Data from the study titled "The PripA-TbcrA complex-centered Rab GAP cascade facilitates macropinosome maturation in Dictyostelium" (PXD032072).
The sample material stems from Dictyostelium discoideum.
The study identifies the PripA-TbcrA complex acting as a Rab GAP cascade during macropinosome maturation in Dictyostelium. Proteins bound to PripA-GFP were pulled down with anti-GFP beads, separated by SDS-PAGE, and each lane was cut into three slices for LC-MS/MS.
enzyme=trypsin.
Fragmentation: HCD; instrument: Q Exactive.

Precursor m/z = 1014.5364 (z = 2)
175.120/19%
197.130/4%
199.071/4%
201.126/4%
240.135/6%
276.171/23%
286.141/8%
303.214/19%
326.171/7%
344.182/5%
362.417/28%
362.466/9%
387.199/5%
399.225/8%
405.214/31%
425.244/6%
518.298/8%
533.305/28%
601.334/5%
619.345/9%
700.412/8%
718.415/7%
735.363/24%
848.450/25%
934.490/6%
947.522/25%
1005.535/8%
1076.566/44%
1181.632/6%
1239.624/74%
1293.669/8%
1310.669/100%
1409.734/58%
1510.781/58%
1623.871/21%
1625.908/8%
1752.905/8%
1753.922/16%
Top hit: FKELTVAYEVLSDTEKR - 0.90
Modifications: none
Calculated mass: 2027.0575 Da
Bonds covered: 13 of 16
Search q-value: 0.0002
Protein match: Heat shock protein (ddj1, Q54VQ1)
Position in protein: 46-62
Measured neutral mass: 2027.058 Da
Order not shown by the fragments: F1-K2, S12-D13, T14-E15
Identified fragments: 175.120: y1; 303.214: y2; 533.305: y4; 735.363: y6; 848.450: y7; 947.522: y8; 1076.566: y9; 1239.624: y10; 1310.669: y11; 1409.734: y12; 1510.781: y13; 1623.871: y14; 1752.905: y15; 276.171: b2; 405.214: b3; 518.298: b4; 619.345: b5; 718.415: b6; 387.199: b3-18; 601.334: b5-18; 700.412: b6-18; 1005.535: precursor-18(2+); 201.126: internal-TV; 326.171: internal-ELT-18; 344.182: internal-ELT; 1753.922: y15 isotope